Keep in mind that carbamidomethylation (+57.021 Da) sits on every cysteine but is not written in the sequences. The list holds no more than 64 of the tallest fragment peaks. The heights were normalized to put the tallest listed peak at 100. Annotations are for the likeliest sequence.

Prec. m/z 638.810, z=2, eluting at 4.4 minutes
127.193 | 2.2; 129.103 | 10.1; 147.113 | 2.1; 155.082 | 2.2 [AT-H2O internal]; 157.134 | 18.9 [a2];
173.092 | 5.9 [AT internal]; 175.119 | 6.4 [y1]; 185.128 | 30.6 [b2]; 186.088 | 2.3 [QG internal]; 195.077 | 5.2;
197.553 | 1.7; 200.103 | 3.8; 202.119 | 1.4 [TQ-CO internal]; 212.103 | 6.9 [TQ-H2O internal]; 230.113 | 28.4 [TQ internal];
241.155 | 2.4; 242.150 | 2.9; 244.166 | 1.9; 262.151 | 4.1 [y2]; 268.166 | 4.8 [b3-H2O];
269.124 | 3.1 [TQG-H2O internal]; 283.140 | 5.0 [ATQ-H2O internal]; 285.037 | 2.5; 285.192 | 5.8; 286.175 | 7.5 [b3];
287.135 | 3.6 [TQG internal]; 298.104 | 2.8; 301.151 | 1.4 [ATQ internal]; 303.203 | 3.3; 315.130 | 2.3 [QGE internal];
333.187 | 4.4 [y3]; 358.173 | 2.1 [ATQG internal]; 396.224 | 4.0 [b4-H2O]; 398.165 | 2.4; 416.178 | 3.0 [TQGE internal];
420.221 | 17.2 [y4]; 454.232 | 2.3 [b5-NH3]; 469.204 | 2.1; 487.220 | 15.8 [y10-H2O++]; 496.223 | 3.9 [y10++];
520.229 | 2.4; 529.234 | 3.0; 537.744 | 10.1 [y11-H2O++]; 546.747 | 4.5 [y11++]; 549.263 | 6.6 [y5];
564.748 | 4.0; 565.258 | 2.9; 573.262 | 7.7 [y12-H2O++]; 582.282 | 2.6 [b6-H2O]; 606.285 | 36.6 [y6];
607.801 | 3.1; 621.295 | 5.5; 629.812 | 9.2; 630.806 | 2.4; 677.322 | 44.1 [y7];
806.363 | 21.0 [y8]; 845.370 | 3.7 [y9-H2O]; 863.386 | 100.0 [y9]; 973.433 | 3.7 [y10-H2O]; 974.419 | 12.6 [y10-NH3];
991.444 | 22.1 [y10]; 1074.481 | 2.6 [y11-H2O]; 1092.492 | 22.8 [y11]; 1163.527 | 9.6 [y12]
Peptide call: IATQGEAGESASR, almost certain
Modifications: none; Formula: C50H85N17O22; Calculated monoisotopic mass: 1275.6055 Da; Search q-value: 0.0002; From protein: Thioredoxin domain-containing protein 3-like (NME8, A0A2B4S579); Precursor neutral mass: 1275.605 Da; Order taken from the database: none

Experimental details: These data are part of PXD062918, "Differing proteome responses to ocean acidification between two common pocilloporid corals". In terms of species, the sample is from Stylophora pistillata. Sample conditions: material: whole body tissue; treatment: seawater pCO2 ~480 ppm (control); time: 62 days; medium: seawater at 28 C; method: Q Exactive HF, label-free. Protein cleavage by trypsin. The fragments were produced by HCD.